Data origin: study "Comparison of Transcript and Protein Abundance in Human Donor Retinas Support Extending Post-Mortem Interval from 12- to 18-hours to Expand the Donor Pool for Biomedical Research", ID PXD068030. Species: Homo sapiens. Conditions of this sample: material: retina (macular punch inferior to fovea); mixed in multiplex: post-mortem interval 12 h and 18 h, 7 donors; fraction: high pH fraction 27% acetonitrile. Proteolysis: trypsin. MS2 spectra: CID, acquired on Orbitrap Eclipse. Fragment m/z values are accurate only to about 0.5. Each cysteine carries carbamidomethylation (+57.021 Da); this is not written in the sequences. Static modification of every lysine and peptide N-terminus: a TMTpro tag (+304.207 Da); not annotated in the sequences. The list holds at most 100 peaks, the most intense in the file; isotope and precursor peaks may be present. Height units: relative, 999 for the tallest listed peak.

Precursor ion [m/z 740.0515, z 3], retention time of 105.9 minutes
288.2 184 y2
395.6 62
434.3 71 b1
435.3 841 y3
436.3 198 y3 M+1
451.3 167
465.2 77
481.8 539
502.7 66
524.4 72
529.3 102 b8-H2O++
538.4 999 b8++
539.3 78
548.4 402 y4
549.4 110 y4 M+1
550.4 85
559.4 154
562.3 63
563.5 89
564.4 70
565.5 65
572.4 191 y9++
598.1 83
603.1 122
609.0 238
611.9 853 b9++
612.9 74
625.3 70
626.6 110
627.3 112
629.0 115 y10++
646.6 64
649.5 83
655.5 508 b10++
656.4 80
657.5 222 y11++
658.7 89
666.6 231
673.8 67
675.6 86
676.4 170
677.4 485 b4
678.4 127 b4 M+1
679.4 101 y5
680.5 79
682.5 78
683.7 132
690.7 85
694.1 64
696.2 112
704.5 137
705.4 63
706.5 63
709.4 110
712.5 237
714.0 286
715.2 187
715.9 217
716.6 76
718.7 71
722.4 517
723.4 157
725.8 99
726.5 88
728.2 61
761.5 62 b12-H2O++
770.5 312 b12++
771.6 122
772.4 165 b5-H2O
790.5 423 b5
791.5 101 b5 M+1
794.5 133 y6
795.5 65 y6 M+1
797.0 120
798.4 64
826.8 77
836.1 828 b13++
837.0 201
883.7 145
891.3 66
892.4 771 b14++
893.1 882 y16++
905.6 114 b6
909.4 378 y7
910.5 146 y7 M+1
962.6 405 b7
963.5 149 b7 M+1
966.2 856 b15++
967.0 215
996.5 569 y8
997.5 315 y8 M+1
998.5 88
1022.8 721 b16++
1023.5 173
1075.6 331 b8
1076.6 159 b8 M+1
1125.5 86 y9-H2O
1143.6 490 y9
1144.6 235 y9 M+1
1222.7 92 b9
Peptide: ESGVIN(deam)GLFSDDMLFLR 98%
Elemental formula: C93[13C]7H157N21[15N]2O31S; Monoisotopic mass: 2217.1312 Da; Error: +0.7 ppm; Intensity explained: 66%; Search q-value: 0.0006; Taxon: Homo sapiens; Observed mass: 2217.133 Da; Order taken from the database: S2-V4